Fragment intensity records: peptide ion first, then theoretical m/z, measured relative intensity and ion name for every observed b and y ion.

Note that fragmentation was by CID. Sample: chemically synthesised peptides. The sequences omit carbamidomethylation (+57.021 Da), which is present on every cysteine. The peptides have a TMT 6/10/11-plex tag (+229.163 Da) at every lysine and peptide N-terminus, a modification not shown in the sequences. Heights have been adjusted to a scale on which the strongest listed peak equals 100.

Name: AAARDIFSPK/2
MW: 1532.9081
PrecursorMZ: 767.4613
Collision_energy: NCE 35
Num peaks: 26
301.207 13 b1+
357.708 3 b5++
372.244 10 b2+
376.276 36 y1+
414.250 3 b6++
443.282 8 b3+
473.328 100 y2+
487.785 3 b7++
531.301 5 b8++
546.324 4 y7++
560.361 33 y3+
579.827 6 b9++
581.843 10 y8++
599.383 25 b4+
617.361 29 y9++
707.429 26 y4+
714.410 92 b5+
820.513 76 y5+
827.494 12 b6+
935.540 30 y6+
974.562 25 b7+
1061.594 38 b8+
1091.641 3 y7+
1158.647 11 b9+
1162.678 4 y8+
1233.715 8 y9+

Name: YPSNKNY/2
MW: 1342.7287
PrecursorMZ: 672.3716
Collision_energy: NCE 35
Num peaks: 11
393.234 39 b1+
476.258 5 y6++
490.286 1 b2+
524.813 8 b5++
577.318 2 b3+
581.835 13 b6++
653.382 4 y3+
691.361 2 b4+
767.425 3 y4+
854.457 3 y5+
951.510 100 y6+

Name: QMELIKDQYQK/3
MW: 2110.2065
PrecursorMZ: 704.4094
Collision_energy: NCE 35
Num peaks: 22
358.229 7 b1+
376.276 12 y1+
489.269 3 b2+
504.334 8 y2+
601.373 14 b6++
618.312 12 b3+
634.374 10 y6++
658.886 100 b7++
667.398 12 y3+
690.916 6 y7++
722.915 10 b8++
731.396 8 b4+
747.458 28 y8++
795.456 33 y4+
804.447 9 b9++
811.980 8 y9++
844.480 9 b5+
868.476 18 b10++
877.500 36 y10++
910.483 11 y5+
1267.741 1 y6+
1316.765 2 b7+

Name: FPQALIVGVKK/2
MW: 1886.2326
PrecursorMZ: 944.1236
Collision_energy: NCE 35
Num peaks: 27
376.276 10 y1+
377.239 31 b1+
474.291 1 b2+
494.850 3 y5++
551.392 2 y6++
602.350 9 b3+
607.934 1 y7++
643.452 4 y8++
673.387 17 b4+
707.482 2 y9++
733.534 25 y2+
756.008 90 y10++
756.489 60 b10++
786.471 31 b5+
832.602 9 y3+
889.624 71 y4+
899.555 39 b6+
988.692 45 y5+
998.624 33 b7+
1055.645 7 b8+
1101.776 33 y6+
1154.714 13 b9+
1214.860 22 y7+
1285.897 11 y8+
1413.956 4 y9+
1511.009 100 y10+
1511.971 57 b10+